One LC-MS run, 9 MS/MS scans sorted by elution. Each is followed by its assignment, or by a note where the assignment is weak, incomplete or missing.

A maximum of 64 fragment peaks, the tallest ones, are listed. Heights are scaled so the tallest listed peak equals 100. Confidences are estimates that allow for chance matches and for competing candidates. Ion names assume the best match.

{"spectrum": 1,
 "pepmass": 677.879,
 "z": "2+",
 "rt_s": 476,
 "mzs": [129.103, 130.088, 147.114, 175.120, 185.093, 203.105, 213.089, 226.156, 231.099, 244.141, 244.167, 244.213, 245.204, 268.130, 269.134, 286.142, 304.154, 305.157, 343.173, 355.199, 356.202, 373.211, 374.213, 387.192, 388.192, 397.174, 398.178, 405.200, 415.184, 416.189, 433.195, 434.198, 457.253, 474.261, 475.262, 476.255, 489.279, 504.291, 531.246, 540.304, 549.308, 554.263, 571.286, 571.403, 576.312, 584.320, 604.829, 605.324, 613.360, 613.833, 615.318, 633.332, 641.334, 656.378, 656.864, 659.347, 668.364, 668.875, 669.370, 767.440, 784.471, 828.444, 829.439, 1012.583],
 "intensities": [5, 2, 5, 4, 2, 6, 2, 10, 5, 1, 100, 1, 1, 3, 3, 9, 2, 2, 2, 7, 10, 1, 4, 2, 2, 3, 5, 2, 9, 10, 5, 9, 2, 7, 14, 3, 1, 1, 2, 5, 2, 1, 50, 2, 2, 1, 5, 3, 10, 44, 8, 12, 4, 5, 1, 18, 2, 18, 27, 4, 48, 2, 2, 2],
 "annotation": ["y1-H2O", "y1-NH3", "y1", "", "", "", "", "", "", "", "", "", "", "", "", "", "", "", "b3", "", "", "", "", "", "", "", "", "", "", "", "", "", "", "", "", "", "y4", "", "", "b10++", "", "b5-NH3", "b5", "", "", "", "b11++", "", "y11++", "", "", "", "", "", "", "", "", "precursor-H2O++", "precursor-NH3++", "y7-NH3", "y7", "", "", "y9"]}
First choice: EGRLDPVVGREK
Reliability: 0.99
Not ruled out: none in contention

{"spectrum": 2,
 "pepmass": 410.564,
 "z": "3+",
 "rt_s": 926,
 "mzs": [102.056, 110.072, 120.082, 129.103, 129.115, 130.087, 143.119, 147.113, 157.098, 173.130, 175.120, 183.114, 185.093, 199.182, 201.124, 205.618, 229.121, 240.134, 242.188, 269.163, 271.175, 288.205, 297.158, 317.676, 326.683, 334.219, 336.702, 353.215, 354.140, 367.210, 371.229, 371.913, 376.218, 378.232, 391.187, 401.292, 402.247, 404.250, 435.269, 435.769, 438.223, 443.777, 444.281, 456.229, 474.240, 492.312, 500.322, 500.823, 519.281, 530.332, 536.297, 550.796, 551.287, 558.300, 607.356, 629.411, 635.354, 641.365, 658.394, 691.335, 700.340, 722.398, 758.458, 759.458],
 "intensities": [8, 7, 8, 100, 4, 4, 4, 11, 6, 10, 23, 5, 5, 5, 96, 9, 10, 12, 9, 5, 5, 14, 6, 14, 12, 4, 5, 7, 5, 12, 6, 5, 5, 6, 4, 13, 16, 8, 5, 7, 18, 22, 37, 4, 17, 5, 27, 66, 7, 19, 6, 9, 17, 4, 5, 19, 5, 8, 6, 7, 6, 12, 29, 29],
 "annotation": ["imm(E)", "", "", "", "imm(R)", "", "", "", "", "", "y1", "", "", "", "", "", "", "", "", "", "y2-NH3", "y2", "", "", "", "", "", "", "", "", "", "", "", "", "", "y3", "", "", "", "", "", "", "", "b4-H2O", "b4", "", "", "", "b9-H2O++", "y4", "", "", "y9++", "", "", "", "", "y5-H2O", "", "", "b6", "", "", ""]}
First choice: KPM[+15.9949]TPEELLR
Reliability: 0.90
Not ruled out: none in contention

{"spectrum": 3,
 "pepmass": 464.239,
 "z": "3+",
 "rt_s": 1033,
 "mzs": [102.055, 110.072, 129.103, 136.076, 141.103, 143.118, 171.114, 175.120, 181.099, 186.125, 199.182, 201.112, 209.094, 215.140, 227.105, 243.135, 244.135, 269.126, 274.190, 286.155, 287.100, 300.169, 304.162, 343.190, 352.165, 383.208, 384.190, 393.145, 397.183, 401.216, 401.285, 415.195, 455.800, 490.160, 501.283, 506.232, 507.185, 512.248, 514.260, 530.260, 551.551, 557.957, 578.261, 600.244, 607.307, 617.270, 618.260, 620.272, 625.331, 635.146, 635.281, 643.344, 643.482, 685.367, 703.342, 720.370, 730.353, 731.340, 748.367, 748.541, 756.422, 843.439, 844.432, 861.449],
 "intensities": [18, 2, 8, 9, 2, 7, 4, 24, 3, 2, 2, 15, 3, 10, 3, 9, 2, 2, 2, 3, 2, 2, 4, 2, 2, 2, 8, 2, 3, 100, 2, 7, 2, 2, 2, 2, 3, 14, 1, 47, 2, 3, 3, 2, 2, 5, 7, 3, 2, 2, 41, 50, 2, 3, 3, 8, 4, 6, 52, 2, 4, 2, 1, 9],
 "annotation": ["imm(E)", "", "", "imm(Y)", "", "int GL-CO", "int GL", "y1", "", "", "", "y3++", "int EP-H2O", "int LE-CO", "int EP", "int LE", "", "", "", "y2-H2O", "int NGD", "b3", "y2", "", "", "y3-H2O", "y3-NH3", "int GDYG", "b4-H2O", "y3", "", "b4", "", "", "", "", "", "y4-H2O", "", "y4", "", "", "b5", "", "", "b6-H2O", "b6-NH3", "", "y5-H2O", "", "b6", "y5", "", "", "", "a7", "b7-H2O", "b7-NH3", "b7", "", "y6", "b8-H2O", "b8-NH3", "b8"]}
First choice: KNGDYGLLEPER
Reliability: 0.99
Not ruled out: none in contention

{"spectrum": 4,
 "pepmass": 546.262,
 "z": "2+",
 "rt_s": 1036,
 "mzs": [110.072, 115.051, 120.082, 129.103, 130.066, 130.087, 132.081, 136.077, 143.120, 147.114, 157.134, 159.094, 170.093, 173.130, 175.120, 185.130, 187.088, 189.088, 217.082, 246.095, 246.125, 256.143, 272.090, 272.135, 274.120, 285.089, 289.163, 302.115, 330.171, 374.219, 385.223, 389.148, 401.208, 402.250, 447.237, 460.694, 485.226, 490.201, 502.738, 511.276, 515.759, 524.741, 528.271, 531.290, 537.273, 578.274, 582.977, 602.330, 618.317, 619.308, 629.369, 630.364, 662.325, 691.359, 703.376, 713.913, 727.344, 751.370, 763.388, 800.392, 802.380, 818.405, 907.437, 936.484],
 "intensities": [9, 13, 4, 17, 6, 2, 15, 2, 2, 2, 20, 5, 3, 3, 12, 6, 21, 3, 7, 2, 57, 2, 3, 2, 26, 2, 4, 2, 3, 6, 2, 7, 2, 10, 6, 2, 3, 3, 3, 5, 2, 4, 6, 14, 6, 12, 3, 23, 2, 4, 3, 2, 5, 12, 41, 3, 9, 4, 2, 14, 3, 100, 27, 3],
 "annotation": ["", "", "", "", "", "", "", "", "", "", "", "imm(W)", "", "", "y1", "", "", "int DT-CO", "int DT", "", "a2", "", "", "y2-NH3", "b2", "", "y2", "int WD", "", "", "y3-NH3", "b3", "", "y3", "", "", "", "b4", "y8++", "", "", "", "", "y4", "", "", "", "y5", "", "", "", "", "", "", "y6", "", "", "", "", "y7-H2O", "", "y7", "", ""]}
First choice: SWDTAEINR
Reliability: 0.99
Not ruled out: none in contention

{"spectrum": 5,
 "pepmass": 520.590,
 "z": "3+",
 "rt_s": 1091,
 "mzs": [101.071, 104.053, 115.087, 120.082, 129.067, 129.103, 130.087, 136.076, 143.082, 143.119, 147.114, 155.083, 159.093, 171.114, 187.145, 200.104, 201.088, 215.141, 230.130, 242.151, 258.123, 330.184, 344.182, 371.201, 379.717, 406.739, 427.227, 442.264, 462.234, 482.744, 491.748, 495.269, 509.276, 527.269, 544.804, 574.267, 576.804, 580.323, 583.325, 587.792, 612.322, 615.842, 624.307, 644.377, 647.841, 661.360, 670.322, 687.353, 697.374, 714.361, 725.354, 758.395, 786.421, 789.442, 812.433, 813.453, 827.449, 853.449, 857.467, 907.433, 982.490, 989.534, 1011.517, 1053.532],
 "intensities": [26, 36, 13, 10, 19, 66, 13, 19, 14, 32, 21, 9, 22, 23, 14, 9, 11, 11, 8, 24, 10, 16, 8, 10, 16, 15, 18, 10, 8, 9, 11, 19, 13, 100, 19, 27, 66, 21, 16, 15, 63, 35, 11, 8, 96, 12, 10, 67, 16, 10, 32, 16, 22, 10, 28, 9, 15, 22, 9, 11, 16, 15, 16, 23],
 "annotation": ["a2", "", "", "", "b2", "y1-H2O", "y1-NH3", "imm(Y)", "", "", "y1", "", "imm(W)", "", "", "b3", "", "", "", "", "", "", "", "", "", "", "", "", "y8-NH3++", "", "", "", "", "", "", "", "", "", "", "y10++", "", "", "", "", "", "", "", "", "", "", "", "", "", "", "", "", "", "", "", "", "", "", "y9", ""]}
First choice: GAAWYAQYGTEKSK
Reliability: 0.90
Not ruled out: none in contention
Probable co-eluting peptide: MNKAELVAAVAEKTDM[+15.9949]SKK, 4+, precursor 520.78. Ions: 509.276 [y4], 574.267 [b5], 624.307 [y5], 687.353 [b6], 725.354 [y6], 786.421 [b7], 853.449 [y7], 982.490 [y8], 1053.532 [y9]

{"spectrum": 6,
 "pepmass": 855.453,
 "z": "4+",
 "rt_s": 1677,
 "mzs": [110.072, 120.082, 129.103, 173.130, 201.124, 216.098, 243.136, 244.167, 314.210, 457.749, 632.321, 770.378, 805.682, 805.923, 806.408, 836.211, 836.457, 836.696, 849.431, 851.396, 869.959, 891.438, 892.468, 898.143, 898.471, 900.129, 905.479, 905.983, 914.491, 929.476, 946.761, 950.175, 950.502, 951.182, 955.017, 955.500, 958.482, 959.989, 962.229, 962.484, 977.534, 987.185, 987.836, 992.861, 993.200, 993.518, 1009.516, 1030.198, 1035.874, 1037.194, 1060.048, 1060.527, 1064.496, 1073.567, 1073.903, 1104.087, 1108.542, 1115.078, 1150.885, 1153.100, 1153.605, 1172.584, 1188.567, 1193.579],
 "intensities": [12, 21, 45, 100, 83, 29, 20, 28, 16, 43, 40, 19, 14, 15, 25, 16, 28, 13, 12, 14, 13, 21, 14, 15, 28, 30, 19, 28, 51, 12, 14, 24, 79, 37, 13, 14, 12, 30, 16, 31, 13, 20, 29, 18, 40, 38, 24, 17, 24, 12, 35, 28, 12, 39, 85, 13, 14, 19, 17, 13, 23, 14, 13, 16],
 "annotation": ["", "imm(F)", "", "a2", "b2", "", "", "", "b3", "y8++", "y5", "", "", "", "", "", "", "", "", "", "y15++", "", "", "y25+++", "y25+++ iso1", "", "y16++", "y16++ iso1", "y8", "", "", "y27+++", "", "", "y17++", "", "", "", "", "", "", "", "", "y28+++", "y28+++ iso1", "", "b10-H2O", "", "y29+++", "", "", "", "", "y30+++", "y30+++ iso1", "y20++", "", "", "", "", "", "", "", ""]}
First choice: TVLEQGVQDGGKGIQVAGLTFKYDPGKPTMQR
Reliability: 0.90
Not ruled out: none in contention

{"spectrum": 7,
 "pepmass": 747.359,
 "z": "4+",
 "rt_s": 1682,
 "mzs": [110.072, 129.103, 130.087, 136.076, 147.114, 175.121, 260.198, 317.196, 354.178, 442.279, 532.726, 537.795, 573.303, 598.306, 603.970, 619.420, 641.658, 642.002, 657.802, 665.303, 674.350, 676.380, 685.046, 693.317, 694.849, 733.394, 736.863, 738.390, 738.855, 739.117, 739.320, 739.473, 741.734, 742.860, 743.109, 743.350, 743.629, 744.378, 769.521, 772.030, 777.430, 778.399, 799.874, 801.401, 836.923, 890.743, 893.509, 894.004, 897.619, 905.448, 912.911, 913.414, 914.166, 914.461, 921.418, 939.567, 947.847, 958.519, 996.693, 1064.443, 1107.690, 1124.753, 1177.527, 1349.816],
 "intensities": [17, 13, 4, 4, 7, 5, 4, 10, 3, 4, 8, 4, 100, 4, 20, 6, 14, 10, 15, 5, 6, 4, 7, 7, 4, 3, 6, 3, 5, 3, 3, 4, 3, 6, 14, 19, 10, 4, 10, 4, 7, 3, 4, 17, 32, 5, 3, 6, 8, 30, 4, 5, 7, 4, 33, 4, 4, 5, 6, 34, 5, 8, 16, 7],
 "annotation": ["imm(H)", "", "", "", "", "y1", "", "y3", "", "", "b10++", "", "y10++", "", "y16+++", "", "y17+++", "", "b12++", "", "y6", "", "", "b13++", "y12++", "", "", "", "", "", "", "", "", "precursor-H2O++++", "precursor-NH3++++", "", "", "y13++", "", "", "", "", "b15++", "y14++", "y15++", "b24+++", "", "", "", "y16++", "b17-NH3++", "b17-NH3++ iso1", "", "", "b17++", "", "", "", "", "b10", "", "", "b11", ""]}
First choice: NTRDGGFSNDIHANVQDVRTDIEDAAR
Reliability: 0.90
Not ruled out: none in contention

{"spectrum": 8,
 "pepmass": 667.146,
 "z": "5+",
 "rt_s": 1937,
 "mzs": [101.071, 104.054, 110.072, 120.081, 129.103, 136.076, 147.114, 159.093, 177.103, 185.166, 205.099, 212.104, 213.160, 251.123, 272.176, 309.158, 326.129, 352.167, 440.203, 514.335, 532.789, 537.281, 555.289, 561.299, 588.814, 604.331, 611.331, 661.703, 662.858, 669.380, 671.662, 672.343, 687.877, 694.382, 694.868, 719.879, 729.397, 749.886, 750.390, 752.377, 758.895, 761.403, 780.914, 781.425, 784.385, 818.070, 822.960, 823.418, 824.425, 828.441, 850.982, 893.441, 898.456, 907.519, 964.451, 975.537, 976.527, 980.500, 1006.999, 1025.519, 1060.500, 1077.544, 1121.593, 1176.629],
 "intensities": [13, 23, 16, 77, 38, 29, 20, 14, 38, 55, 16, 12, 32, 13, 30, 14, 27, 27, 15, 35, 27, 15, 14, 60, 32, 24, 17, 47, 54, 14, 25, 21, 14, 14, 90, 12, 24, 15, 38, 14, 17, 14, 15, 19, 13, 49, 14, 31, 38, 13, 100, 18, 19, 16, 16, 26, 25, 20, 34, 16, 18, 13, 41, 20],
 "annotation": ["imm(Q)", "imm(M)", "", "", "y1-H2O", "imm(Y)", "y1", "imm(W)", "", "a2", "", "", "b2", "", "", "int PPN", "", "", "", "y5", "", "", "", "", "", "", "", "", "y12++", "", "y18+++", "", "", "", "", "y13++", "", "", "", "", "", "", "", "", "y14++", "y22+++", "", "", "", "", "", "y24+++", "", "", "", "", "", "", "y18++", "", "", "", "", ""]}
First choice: IVPAWSILPPNMPGYQENPSGYKYDPAKAK
Reliability: 0.90
Not ruled out: none in contention
Probable co-eluting peptide: MGHIELAAPVSHIWYFK, 3+, precursor 667.01. Ions: 326.129 [b3], 752.377 [b7], 823.418 [b8], 980.500 [y7], 1176.629 [y9]

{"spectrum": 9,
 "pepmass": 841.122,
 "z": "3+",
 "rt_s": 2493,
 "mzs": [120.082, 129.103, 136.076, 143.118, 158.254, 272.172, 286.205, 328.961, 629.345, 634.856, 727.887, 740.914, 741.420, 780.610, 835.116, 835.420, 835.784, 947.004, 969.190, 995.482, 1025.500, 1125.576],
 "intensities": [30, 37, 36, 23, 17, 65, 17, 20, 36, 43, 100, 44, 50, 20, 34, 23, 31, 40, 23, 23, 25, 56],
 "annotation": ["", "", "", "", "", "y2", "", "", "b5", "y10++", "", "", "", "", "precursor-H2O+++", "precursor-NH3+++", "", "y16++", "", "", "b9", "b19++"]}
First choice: LRLMDQGNPLDLLERELNEPR
Reliability: 0.60
Not ruled out: none in contention

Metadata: Origin (species): Acididesulfobacillus acetoxydans. Conditions of this sample: strain: DSM 29876; material: cells; medium: anoxic basal medium with glycerol and yeast extract; time: mid-exponential phase; treatment: sulfate as electron acceptor (20 mM sulfate). Proteolytic enzyme: trypsin. Precursors were fragmented using HCD; instrument: Orbitrap Exploris 480.